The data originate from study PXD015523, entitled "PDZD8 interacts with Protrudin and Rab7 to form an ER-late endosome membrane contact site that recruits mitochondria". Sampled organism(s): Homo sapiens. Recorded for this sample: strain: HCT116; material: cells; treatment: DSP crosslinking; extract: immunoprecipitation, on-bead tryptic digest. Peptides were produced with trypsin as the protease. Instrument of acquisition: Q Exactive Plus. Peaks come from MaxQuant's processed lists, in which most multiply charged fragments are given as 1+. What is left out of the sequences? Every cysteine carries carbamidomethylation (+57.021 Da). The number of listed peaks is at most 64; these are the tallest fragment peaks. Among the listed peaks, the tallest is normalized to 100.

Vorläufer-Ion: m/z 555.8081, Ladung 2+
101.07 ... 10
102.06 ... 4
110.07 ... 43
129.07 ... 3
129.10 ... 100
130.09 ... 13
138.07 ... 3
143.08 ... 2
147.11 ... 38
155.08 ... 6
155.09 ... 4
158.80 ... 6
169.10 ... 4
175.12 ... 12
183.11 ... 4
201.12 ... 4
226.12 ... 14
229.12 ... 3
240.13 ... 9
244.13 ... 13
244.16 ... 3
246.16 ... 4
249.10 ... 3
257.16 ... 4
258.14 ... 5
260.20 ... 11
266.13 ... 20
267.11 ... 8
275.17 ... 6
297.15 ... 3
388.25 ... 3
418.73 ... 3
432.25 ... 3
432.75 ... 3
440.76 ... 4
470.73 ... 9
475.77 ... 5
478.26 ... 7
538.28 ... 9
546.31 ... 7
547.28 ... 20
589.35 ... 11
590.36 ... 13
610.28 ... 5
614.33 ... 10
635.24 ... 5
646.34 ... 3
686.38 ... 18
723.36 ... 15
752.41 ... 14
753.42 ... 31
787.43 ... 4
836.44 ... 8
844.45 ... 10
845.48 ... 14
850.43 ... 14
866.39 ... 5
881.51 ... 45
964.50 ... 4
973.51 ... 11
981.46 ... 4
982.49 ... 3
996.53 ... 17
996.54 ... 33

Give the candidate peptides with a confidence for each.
{"HQACLLLQK": "confident"}

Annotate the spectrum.
y1-H2O = 129.10, immonium H = 110.07, y1 = 147.11, b2 = 266.13, b6 = 723.36, y7 = 845.48, y1-NH3 = 130.09, immonium Q = 101.07, b7 = 836.44, y2 = 275.17, y2-NH3 = 258.14, b5 = 610.28, y2-H2O = 257.16, b8 = 964.50, b7++ = 418.73, b4++ = 249.10, y3 = 388.25

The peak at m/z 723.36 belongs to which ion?
m/z 723.36: b6, the first 6 residues (HQACLL), charge 1+.

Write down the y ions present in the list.
y1, y2, y3 and y7.

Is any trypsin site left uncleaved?
Zero.